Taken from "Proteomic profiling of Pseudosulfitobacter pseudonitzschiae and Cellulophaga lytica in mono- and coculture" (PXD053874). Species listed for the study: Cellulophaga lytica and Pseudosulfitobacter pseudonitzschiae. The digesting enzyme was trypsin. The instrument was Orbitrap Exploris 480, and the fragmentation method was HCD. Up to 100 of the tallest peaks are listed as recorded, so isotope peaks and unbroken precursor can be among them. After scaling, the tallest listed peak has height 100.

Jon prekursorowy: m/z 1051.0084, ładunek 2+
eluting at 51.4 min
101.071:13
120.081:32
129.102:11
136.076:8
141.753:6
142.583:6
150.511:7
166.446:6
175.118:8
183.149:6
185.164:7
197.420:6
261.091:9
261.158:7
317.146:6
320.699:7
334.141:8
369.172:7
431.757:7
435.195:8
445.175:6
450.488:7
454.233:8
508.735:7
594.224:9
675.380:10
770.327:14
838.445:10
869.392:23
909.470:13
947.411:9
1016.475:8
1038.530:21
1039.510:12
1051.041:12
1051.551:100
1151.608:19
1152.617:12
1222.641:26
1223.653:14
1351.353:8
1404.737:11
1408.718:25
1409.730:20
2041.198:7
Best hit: FGEMEVWALEAYGASATLR [high]
Monoisotopic mass: 2099.9986 Da | Precursor mass error: +1.7 ppm | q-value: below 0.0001 | Protein: DNA-directed RNA polymerase subunit beta (rpoB, F0RA30) | Location: 1198-1216 | Taxon: Cellulophaga lytica | Residues whose order the peaks leave open: F1-E3, M4-E5, G13-L18
Labelled peaks: 120.081 is Imm-F, 136.076 is Imm-Y, 175.118 is y1, 261.091 is internal EM, 334.141 is b3, 594.224 is b5, 675.380 is y7, 838.445 is y8, 909.470 is y9, 1038.530 is y10, 1151.608 is y11, 1152.617 is y11 13C, 1222.641 is y12, 1223.653 is y12 13C, 1408.718 is y13, 1409.730 is y13 13C